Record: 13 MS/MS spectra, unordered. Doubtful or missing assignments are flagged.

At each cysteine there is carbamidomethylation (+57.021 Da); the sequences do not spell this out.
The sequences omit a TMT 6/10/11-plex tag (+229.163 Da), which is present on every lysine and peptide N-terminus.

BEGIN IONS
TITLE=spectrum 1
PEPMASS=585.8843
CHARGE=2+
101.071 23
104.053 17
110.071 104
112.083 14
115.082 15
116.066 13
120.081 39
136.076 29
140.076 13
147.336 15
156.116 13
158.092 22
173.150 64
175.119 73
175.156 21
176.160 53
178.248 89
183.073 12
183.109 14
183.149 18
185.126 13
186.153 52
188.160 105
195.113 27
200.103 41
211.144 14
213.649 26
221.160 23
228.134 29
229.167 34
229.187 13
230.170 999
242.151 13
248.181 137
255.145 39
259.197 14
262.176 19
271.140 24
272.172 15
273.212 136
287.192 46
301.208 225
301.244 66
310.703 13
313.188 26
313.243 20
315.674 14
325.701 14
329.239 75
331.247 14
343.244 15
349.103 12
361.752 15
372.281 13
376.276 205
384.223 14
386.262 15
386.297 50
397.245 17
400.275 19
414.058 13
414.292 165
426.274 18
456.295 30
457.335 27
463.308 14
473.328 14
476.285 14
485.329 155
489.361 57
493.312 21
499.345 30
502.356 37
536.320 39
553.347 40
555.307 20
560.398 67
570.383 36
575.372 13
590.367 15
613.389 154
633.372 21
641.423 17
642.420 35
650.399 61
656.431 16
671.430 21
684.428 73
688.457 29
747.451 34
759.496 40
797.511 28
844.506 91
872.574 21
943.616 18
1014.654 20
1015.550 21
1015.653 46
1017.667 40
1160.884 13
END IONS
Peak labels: no assignments
Best candidate: unknown

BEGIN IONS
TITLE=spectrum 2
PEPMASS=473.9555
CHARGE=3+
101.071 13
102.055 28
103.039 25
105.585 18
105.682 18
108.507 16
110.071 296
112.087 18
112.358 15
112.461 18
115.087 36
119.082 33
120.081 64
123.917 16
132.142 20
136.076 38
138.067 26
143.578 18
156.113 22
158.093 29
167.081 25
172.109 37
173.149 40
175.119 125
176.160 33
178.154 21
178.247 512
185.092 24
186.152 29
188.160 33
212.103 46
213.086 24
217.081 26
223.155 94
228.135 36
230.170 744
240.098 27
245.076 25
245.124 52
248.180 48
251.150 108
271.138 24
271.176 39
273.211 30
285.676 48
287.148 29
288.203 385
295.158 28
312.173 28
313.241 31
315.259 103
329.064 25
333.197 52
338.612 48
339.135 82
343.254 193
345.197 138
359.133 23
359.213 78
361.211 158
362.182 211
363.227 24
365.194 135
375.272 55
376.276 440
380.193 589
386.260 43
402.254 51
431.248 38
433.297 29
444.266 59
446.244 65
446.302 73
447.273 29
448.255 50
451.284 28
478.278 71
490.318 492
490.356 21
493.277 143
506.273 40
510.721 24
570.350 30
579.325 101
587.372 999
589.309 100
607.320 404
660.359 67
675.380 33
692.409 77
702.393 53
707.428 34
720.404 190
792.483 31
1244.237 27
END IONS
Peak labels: no assignments
Best candidate: none found

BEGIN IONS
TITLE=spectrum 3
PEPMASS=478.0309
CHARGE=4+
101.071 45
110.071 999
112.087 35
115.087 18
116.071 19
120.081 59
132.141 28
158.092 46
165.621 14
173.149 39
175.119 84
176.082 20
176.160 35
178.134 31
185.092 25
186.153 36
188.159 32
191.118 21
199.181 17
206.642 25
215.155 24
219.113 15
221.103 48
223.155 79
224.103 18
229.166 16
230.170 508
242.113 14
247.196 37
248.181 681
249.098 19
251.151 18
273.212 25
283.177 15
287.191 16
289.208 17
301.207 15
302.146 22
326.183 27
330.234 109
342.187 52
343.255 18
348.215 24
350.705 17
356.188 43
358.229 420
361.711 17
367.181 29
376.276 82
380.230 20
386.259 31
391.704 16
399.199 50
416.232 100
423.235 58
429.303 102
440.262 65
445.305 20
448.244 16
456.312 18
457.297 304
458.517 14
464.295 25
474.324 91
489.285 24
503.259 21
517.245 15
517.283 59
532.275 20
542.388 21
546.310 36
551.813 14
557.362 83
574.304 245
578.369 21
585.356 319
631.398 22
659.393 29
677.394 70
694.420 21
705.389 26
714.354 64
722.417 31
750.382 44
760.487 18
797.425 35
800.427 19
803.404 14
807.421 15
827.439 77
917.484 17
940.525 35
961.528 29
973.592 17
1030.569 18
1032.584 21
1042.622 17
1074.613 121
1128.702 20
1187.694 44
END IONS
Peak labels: no assignments
Best candidate: unknown

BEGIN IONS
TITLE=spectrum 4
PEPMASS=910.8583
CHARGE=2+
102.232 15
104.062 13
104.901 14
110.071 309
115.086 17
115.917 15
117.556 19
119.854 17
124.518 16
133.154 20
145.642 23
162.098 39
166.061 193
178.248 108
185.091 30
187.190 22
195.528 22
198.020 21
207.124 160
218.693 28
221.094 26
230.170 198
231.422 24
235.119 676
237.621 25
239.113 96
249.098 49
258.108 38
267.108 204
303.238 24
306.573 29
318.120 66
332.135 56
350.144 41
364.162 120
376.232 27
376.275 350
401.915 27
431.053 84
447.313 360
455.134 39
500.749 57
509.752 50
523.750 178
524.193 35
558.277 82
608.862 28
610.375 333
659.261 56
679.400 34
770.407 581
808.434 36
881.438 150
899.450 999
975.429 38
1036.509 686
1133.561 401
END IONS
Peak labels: no assignments
Best candidate: none found

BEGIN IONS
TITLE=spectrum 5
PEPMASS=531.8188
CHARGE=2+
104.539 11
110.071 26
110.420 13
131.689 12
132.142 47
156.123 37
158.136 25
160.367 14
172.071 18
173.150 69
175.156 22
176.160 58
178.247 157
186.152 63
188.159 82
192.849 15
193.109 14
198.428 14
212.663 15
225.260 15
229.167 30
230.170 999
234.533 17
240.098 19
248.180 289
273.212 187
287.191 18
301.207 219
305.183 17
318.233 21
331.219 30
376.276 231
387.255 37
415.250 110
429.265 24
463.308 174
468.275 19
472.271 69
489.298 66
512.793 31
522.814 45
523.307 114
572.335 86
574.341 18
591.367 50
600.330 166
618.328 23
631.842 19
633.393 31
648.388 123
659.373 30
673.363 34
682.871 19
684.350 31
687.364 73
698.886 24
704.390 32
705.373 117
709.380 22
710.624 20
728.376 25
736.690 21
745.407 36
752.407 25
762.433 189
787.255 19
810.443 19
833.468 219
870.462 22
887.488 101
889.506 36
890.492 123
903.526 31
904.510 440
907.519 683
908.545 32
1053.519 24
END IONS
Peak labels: no assignments
Best candidate: unknown

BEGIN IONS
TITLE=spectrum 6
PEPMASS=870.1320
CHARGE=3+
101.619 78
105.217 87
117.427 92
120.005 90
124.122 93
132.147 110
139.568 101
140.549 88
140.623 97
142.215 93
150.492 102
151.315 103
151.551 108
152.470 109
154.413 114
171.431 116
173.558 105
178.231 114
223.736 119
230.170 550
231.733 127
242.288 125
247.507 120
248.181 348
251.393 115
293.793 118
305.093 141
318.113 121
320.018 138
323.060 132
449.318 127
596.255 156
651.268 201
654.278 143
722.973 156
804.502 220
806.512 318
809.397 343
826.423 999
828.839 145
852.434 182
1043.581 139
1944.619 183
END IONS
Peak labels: no assignments
Best candidate: none found

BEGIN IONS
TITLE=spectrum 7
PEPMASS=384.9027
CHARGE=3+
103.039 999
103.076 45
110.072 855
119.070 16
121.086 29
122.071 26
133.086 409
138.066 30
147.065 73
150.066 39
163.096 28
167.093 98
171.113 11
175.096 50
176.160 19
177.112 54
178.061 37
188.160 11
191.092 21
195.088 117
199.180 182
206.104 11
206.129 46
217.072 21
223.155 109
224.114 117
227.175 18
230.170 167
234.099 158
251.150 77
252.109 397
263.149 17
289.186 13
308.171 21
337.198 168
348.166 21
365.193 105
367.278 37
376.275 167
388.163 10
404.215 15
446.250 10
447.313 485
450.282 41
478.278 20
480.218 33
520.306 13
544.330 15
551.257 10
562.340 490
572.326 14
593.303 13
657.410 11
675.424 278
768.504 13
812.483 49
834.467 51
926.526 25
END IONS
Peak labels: no assignments
Best candidate: no reliable match

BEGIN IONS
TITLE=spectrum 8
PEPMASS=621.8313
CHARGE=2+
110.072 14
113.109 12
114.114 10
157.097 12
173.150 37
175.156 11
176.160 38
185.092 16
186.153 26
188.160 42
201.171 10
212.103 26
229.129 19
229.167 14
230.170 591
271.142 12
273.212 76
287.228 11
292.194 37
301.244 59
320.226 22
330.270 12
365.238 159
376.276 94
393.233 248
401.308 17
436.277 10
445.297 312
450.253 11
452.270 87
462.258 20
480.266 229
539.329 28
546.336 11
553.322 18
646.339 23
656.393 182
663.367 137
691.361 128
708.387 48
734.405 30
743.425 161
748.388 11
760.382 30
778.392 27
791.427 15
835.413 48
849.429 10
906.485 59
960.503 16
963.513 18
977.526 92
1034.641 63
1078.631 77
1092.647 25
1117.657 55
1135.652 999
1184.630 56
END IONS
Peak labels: no assignments
Best candidate: no confident match

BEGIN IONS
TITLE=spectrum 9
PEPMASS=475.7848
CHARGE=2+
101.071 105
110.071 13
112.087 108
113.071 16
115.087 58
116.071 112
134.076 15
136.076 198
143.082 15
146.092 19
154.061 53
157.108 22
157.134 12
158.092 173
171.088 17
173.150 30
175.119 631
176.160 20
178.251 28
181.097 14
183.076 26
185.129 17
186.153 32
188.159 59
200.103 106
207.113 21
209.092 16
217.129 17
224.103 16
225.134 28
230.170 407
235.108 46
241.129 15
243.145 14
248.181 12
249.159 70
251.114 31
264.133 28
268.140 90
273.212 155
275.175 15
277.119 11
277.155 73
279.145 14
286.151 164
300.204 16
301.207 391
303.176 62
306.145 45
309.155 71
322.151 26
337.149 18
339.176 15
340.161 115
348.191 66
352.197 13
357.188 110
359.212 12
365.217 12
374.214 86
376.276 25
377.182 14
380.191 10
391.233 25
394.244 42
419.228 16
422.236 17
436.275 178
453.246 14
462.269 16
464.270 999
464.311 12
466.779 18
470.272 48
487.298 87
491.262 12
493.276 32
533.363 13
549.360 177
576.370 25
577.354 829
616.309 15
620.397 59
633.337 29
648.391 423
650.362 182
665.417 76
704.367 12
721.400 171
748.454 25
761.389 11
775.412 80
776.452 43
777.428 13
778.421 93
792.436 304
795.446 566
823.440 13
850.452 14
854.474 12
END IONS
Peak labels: no assignments
Best candidate: unknown

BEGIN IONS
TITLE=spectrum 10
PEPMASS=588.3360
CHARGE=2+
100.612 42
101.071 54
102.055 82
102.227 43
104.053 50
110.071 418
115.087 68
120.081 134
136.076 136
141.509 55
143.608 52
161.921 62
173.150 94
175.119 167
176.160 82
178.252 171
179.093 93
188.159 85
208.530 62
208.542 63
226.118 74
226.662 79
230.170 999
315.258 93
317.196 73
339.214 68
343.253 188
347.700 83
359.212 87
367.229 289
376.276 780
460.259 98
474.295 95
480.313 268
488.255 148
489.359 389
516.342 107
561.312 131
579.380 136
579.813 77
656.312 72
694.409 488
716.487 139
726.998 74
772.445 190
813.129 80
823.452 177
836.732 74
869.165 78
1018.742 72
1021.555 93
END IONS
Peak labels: no assignments
Best candidate: unassigned

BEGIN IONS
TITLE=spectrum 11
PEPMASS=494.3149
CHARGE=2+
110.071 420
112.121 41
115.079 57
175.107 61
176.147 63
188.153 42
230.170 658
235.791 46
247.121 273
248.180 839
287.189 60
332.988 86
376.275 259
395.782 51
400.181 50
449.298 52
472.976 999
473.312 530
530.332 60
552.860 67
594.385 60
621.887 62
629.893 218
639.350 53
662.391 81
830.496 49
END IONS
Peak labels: no assignments
Best candidate: no confident match

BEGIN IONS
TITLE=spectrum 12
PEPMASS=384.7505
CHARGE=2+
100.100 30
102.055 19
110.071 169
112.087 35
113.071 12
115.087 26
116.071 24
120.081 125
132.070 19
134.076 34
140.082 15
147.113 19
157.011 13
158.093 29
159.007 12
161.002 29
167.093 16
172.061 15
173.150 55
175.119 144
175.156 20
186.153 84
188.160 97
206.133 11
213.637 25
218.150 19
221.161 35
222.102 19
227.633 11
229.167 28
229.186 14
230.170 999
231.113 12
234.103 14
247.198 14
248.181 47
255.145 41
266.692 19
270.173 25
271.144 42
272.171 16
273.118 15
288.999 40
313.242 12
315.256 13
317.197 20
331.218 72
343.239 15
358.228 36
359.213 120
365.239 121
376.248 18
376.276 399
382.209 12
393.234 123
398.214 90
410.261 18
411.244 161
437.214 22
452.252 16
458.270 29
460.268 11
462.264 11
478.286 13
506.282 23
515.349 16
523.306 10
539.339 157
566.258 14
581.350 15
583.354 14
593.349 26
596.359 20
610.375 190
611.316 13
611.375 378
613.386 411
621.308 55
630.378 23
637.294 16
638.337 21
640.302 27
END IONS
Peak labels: no assignments
Best candidate: no confident match

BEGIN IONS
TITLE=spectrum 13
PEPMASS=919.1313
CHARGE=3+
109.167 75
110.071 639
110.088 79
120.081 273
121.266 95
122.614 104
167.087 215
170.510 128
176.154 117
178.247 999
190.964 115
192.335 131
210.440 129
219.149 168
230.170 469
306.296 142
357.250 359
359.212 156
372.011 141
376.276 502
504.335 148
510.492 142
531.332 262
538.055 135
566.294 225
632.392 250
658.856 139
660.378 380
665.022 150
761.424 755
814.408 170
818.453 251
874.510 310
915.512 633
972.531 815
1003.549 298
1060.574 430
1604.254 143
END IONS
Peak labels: no assignments
Best candidate: unknown

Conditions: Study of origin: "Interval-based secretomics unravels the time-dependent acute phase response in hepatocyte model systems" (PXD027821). Sample: Homo sapiens. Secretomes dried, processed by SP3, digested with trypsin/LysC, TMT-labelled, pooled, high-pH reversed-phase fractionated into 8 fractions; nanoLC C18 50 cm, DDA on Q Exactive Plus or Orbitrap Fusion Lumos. Proteins were proteolysed with trypsin.